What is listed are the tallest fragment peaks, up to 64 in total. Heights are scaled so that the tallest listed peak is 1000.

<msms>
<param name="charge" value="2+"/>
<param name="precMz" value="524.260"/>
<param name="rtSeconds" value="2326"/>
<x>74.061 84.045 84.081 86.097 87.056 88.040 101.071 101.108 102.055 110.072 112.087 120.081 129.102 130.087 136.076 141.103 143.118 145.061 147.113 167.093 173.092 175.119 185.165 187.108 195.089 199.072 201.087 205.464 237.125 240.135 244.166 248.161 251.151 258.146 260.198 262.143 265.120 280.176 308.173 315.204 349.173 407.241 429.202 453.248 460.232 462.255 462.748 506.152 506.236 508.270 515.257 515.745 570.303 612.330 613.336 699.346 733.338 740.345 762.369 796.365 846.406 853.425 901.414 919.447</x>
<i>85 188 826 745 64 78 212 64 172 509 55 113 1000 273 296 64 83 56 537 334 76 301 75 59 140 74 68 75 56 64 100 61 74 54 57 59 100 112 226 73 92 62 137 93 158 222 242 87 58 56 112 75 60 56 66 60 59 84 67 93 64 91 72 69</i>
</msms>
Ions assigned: y1 147.113, y2 262.143, y3 349.173, y6 740.345, y7 853.425, b2 308.173, b3 407.241, b4 570.303, b5 699.346, b7 901.414, y1-H2O 129.102, y1-NH3 130.087, a1 167.093, a2 280.176, parent-H2O^2 515.257, parent-NH3^2 515.745, imm(E-H2O) 84.045, imm(K-NH3) 84.081, imm(L/I) 86.097, imm(D) 88.040, imm(K) 101.108, imm(E) 102.055, imm(H) 110.072, imm(Y) 136.076
Leading candidate: H[+57.0215]LVYESDK (prob. 65%); alternatively [+57.0215]-HLVYESDK (prob. 25%)
Positional isomers that this scan does not fully resolve.
Source protein: Reticulocalbin-1 (RCN1, Q15293)
Protein positions: 287-294
Taxon: Homo sapiens

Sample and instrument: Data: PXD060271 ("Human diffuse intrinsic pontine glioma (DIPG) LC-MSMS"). Organism: Homo sapiens. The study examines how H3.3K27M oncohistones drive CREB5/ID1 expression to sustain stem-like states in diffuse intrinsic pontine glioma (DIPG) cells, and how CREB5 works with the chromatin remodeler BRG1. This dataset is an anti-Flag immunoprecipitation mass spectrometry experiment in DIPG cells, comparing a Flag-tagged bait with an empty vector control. The protease used was trypsin. Spectra were acquired by HCD fragmentation; the instrument was Q Exactive HF.